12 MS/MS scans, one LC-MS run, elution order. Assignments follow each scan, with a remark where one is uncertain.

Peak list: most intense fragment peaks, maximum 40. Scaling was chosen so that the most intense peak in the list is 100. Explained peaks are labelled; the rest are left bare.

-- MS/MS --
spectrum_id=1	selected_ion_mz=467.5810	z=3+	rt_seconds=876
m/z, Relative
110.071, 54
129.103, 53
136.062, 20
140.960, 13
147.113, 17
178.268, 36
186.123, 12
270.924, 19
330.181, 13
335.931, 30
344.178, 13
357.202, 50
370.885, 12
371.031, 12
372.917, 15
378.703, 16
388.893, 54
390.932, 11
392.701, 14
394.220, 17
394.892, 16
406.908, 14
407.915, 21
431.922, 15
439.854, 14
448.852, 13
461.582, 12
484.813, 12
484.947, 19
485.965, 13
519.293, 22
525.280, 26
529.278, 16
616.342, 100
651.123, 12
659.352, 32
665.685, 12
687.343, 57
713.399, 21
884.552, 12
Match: unidentified

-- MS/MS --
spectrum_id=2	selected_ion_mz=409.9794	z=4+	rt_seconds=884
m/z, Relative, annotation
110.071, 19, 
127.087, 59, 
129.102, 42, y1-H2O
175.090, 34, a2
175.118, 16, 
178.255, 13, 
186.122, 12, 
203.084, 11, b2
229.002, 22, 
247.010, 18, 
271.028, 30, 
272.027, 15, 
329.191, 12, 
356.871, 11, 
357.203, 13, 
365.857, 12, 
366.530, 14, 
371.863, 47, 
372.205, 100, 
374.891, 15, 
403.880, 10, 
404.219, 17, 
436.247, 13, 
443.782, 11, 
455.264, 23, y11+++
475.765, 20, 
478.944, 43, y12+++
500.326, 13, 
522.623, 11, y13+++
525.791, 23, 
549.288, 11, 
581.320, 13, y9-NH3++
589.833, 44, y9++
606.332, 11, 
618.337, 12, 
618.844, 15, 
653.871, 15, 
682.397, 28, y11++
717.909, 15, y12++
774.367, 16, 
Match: AMAGKTDRKEFVRK
Estimated probability: 0.90
Molecular formula: C70H121N23O20S | Theoretical neutral mass: 1635.8879 Da

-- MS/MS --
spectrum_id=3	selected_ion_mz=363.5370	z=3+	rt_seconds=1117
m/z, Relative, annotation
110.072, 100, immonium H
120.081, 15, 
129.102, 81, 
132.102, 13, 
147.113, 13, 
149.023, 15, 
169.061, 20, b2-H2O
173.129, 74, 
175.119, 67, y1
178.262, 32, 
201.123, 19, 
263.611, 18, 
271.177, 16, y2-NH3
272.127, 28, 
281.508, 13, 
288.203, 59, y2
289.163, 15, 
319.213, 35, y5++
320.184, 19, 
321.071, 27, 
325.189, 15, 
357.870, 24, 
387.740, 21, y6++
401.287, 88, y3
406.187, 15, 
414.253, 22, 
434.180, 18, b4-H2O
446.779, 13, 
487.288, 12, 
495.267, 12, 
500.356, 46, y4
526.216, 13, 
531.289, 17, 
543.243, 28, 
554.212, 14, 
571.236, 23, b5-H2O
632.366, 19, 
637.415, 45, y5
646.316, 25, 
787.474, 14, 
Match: EGQHHVILR
Estimated probability: 0.99
Molecular formula: C47H77N17O13 | Theoretical neutral mass: 1087.5887 Da

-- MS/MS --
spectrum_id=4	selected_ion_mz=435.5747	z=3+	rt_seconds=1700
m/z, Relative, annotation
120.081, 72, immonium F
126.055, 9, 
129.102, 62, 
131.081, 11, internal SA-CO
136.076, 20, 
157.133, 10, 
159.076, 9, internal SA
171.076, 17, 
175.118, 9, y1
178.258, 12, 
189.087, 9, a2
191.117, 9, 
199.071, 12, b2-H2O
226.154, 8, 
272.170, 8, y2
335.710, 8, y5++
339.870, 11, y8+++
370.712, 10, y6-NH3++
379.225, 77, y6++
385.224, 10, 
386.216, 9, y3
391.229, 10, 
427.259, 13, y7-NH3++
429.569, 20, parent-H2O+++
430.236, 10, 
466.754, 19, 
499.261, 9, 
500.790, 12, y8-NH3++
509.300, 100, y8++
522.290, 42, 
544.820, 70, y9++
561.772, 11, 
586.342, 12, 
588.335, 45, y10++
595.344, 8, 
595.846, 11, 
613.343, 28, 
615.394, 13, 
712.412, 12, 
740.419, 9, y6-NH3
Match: ESAFLSKRNPR
Estimated probability: 0.99
Molecular formula: C56H93N19O17 | Theoretical neutral mass: 1303.6997 Da

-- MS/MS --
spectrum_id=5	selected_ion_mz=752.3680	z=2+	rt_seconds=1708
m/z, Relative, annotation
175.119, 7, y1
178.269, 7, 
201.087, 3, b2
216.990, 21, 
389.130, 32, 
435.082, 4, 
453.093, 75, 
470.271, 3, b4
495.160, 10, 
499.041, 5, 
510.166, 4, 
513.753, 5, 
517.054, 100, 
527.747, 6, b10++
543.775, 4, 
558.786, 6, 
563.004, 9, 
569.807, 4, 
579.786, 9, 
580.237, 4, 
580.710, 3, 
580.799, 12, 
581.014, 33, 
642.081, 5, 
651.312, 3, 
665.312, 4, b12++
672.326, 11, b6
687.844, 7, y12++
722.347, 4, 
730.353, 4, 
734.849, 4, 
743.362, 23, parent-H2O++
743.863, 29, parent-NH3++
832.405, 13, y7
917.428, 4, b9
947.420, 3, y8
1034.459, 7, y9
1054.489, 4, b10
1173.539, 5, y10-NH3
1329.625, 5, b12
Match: EAIRSDTSGHFQR
Estimated probability: 0.99
Molecular formula: C62H98N22O22 | Theoretical neutral mass: 1502.7226 Da

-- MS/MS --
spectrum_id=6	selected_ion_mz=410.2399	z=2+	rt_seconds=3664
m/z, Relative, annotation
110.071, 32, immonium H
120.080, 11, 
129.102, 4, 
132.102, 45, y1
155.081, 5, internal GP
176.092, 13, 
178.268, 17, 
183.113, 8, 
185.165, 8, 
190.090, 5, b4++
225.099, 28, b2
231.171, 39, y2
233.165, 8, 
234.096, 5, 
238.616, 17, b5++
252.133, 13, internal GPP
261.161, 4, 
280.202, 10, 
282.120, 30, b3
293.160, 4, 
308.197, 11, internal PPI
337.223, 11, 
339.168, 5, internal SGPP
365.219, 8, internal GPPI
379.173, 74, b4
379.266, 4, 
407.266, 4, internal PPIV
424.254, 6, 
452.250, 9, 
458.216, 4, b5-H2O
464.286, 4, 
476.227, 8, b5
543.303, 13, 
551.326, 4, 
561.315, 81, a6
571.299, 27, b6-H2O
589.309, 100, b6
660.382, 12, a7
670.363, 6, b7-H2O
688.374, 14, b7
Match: HSGPPIVI
Estimated probability: 0.99
Molecular formula: C38H62N10O10 | Theoretical neutral mass: 818.4650 Da

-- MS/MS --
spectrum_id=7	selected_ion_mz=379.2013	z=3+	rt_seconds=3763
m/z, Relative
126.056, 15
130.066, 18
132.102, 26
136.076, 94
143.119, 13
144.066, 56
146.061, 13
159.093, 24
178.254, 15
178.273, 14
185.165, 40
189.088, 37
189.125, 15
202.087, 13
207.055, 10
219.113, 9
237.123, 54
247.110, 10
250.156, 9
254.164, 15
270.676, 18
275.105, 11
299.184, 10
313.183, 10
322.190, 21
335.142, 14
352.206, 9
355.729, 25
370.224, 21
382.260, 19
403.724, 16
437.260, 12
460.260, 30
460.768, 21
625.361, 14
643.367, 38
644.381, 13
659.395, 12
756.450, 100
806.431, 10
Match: none found

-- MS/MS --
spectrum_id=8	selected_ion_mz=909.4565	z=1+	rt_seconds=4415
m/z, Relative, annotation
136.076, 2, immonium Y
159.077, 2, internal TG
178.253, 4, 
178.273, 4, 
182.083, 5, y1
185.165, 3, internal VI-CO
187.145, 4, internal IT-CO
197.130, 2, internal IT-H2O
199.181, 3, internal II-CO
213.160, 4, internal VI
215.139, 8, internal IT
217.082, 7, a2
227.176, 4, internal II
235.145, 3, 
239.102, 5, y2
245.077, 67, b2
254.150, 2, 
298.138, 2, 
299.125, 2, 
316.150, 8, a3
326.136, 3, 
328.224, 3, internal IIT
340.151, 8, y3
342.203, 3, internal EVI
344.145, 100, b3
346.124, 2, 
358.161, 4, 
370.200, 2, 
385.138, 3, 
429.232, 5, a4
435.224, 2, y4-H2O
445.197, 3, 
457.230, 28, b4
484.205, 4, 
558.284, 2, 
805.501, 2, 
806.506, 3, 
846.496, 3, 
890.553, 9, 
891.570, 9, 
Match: DEVIITGY
Estimated probability: 0.95
Molecular formula: C41H64N8O15 | Theoretical neutral mass: 908.4491 Da

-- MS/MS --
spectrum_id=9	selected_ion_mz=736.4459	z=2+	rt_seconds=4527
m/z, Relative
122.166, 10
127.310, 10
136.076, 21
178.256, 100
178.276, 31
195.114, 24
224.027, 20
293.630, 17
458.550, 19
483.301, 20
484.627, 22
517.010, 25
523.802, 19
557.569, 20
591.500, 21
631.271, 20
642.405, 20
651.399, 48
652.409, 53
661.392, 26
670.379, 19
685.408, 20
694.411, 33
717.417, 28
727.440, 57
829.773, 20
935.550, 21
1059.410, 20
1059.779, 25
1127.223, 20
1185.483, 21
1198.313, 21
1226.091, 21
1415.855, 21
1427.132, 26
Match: none found

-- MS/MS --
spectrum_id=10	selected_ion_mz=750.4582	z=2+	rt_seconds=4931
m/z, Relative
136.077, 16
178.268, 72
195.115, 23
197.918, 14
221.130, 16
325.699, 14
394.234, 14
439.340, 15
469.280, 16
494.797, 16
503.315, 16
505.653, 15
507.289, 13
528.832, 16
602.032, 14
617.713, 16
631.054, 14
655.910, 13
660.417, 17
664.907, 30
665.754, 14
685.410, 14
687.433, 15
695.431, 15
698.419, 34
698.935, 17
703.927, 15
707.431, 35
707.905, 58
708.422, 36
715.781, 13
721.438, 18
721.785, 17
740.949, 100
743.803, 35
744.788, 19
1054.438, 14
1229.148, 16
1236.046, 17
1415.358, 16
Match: no confident match

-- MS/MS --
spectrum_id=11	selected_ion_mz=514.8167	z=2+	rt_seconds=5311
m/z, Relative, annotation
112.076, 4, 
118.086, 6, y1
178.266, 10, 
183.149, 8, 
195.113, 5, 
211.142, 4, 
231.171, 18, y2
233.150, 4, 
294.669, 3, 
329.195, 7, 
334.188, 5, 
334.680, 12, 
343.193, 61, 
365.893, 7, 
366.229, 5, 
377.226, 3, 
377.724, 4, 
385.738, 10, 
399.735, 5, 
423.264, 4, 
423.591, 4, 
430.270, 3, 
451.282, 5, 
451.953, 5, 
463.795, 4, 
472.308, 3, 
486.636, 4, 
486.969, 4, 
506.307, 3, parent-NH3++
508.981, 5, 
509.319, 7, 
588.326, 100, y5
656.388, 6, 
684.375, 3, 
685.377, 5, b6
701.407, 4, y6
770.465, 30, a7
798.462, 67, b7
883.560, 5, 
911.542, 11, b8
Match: TLLLEDILV
Estimated probability: 0.90
Other candidates: RNGFLLPLV (0.05)
Molecular formula: C48H85N9O15 | Theoretical neutral mass: 1027.6165 Da

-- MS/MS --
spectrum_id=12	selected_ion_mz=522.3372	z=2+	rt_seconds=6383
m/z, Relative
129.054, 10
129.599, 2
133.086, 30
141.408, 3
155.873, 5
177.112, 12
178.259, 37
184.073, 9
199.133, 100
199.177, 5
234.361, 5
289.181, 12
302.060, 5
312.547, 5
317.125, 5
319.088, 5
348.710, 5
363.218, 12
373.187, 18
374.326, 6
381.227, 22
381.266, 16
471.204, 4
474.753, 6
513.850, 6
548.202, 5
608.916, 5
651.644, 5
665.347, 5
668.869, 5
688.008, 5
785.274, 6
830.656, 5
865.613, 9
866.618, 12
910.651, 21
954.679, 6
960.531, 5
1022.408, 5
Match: unassigned

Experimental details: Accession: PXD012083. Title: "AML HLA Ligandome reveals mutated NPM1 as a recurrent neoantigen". Sampled organism(s): Homo sapiens. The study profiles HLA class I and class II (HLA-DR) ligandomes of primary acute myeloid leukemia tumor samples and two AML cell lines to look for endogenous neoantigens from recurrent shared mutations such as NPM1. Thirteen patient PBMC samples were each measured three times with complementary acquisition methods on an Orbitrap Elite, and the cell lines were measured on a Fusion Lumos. The sample: clinical group: acute myeloid leukemia; extract: HLA-bound peptides (immunoprecipitation). There was no protease digestion in this experiment. Fragmentation technique: HCD.